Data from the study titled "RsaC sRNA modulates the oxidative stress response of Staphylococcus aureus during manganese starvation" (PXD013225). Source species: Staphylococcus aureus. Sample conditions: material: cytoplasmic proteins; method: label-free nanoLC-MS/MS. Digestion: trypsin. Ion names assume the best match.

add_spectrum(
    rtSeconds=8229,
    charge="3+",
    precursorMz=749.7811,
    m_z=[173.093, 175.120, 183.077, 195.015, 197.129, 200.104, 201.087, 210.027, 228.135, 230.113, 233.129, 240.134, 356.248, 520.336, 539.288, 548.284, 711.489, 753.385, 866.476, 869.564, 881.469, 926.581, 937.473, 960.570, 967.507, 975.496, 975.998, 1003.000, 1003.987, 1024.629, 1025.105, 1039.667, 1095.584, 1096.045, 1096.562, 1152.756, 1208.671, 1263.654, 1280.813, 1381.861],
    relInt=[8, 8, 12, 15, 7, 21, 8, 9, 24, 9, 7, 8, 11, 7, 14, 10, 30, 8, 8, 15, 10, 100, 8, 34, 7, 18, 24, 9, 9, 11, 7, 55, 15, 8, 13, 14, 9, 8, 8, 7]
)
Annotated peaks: y1 +R (175.12) | y6 (711.49) | y6 2+ (356.25) | y8 +GT (869.56) | y9 +G (926.58) | y10 +I (1039.67) | y10 2+ (520.34) | y11 +I (1152.76) | y12 +Q (1280.81) | y13 +T (1381.86) | y18 2+ (960.57) | y19 2+ +K (1024.63) | b2 +AQ (200.10) | b7 (753.39) | b8 +I (866.48) | b10 +TQ (1095.58) | b11 +I (1208.67) | b2-NH3 (183.08) | b10-H2O 2+ (539.29) | PV internal (197.13) | NI internal (228.14) | TQ internal (230.11)
Proposed sequence: AQKPVDNITQIIGGTPVVKLR 0.99
PTMs: none; Molecular formula: C100H175N29O29; Error: +4.6 ppm; Intensity explained: 70%; Bond coverage: 11 of 20; Protein: Cysteine synthase (cysK, P63870); Protein positions: 2-22; Protein's organism: Staphylococcus aureus; Neutral mass: 2246.321 Da; Order not fixed by the main ion series: A1-Q2, P4-N7, G14-T15, P16-L20